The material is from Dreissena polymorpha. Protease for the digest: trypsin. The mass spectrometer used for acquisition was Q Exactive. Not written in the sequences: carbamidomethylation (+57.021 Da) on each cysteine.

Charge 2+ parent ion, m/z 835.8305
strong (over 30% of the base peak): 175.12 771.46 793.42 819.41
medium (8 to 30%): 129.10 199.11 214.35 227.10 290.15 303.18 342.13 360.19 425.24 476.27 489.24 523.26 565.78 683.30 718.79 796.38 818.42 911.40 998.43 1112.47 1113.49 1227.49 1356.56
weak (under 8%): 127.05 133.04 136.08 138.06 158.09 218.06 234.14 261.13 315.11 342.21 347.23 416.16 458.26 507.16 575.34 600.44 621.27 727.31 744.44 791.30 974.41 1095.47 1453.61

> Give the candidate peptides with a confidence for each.
CGPEDNSDLCGYQR
Confidence: 99%

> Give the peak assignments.
175.12 y1, 303.18 y2, 523.26 y4, 683.30 y5, 796.38 y6, 911.40 y7, 998.43 y8, 1112.47 y9, 1227.49 y10, 1356.56 y11, 1453.61 y12, 727.31 y12++, 218.06 b2, 315.11 b3, 158.09 y1-NH3, 718.79 y12-NH3++, 133.04 a1, 342.13 internal-PED, 136.08 Imm-Y

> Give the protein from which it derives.
Chloride channel protein (DPMN_109769, A0A9D4QMH6), residues 485 to 498.

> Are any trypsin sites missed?
Missed sites: 0.

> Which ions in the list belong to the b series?
b2 and b3.

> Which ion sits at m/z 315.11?
m/z 315.11 corresponds to b3, i.e. the first 3 residues (CGP), charge 1+.